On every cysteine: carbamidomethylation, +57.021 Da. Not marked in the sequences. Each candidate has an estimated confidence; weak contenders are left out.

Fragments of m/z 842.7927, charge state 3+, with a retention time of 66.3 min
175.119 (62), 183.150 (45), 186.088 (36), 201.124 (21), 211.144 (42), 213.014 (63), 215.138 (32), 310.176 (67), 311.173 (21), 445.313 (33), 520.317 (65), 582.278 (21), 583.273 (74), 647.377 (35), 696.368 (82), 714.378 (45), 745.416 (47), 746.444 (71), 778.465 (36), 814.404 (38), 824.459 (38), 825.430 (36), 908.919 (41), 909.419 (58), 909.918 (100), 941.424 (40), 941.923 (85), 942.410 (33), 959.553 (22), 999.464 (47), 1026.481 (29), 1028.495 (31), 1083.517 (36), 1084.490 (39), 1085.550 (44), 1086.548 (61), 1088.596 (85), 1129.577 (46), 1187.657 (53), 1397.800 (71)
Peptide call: GQNALKEM[Oxidation]LQPLVENVVSDKGLK
ID confidence: 0.90
Precursor error: +1.6 ppm; Explained intensity: 23%; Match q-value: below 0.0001; Observed mass: 2525.356 Da
Peak identities: 445.313 (y4), 647.377 (y6), 746.444 (y7), 959.553 (y9), 1088.596 (y10), 1187.657 (y11), 1397.800 (y13), 186.088 (b2), 1129.577 (b10)

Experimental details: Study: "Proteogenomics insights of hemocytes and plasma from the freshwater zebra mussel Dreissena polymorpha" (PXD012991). Material from Dreissena polymorpha was analysed. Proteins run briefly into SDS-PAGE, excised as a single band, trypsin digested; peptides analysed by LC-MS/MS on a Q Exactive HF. The peptides come from proteins digested with trypsin.